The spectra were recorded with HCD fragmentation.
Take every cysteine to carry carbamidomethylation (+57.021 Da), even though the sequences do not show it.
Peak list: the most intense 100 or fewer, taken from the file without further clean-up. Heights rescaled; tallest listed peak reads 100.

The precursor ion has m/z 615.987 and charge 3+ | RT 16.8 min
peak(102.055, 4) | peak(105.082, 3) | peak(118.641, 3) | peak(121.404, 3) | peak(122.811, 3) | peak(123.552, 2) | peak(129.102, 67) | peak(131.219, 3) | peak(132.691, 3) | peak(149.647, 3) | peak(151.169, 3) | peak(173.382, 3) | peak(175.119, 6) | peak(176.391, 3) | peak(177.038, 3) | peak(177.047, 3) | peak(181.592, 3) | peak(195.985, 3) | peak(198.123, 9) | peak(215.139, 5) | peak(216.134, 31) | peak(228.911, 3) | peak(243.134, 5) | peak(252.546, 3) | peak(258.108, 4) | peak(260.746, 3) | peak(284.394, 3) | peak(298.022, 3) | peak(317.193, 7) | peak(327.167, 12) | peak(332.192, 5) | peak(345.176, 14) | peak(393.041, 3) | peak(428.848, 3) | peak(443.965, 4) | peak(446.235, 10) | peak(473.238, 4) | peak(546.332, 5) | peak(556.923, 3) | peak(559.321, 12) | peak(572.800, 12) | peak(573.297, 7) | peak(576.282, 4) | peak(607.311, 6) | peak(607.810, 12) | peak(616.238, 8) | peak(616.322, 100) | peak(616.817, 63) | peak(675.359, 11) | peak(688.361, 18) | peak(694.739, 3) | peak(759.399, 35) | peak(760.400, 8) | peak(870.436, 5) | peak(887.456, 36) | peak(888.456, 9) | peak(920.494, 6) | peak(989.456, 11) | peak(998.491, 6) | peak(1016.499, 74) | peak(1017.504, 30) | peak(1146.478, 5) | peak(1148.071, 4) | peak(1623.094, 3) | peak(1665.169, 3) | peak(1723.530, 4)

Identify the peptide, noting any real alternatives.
{"EDTLRSKEQAELEAAR": 0.90}

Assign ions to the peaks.
a1 = 102.055, y1 = 175.119, int. SK-H2O = 198.123, int. TL = 215.139, int. SK = 216.134, int. EL = 243.134, int. EQ = 258.108, y3 = 317.193, int. SKE-H2O = 327.167, int. SKE = 345.176, y4 = 446.235, int. SKEQ = 473.238, y5 = 559.321, y10^2+ = 572.800, y10^2+ iso1 = 573.297, y11-H2O^2+ = 607.311, y6 = 688.361, y7 = 759.399, y7 iso1 = 760.400, y8-NH3 = 870.436, y8 = 887.456, y8 iso1 = 888.456, y9-H2O = 998.491, y9 = 1016.499, y9 iso1 = 1017.504